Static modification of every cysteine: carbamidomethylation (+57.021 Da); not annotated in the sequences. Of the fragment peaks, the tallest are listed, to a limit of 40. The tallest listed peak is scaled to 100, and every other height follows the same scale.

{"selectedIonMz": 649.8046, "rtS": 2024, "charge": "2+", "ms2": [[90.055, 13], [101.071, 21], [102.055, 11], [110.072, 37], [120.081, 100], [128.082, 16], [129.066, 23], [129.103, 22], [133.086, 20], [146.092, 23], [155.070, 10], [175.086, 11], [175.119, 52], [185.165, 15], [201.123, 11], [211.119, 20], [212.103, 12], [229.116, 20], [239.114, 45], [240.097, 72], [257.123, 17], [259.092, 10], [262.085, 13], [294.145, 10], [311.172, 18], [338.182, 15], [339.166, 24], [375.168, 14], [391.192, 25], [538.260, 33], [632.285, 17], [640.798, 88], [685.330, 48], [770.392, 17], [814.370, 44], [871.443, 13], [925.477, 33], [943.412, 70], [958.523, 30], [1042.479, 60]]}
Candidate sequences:
  QQVEEFFSER - high, 99%
Mods: none; Molecular formula: C57H83N15O20; Theoretical neutral mass: 1297.5939 Da; Precursor error: +0.6 ppm; Share of listed intensity explained: 67%; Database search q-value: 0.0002; Protein: Aminopeptidase (MXAN_7158, Q1CWF2); Location: 857-866; Organism: Myxococcus xanthus; Observed mass: 1297.595 Da; Stretches of unproven order: S8-E9
Peaks accounted for: 120.081 is imm(F), 640.798 is parent-H2O^2, 240.097 is b2-NH3, 943.412 is y7, 1042.479 is y8, 175.119 is y1, 685.330 is y5, 239.114 is b2-H2O, 814.370 is y6, 538.260 is y4, 391.192 is y3, 339.166 is b3-NH3, 101.071 is a1, 229.116 is internal VE, 257.123 is b2, 338.182 is b3-H2O, 201.123 is internal VE-CO, 102.055 is imm(E), 259.092 is internal EE

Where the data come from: Sampled organism(s): Myxococcus xanthus DK 1622. Sample details: strain: DK1622 derivative. Enzyme used for proteolysis: trypsin. The instrument was Q Exactive.